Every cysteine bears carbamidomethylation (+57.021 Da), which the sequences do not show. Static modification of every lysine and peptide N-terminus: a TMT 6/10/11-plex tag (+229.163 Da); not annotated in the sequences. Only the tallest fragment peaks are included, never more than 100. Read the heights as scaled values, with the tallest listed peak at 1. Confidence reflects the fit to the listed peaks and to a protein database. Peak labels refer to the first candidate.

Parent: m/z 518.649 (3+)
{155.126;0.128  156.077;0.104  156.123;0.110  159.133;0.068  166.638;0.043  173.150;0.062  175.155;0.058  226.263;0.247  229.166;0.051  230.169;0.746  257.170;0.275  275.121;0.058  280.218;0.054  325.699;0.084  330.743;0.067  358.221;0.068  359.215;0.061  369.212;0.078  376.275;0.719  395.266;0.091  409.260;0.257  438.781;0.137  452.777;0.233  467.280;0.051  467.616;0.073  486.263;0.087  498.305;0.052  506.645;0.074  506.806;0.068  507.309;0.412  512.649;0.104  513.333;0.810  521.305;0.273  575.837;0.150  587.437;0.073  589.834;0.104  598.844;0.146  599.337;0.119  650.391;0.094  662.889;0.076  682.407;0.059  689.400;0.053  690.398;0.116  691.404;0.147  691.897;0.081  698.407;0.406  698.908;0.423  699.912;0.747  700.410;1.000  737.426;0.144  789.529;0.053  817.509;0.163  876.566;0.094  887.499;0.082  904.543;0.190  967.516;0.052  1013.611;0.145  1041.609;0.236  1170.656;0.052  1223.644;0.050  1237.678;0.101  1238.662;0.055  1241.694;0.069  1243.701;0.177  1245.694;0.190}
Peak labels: [(376.275, "y1 +K"), (513.333, "y2 +H"), (257.170, "y2^2+"), (650.391, "y3 +H"), (325.699, "y3^2+"), (737.426, "y4 +S"), (369.212, "y4^2+"), (967.516, "y6 +TE"), (587.437, "b1 +K"), (817.509, "b3 +TE"), (409.260, "b3^2+"), (904.543, "b4 +S"), (452.777, "b4^2+"), (1041.609, "b5 +H"), (521.305, "b5^2+"), (589.834, "b6^2+ +H"), (789.529, "a3"), (1013.611, "a5"), (512.649, "p-H2O^3+"), (230.169, "tag ion")]
Match: KTESHHK
P(correct): 0.99
Alternative assignments: -
PTMs: only the fixed ones; Matched intensity: 42%; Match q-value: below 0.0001; Measured neutral mass: 1552.925 Da; Order not shown by the fragments: T2-E3

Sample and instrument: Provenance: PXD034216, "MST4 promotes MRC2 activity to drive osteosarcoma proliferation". The sample originates from Homo sapiens. Protease used: trypsin. Mass spectrometer Orbitrap Fusion, fragmentation HCD.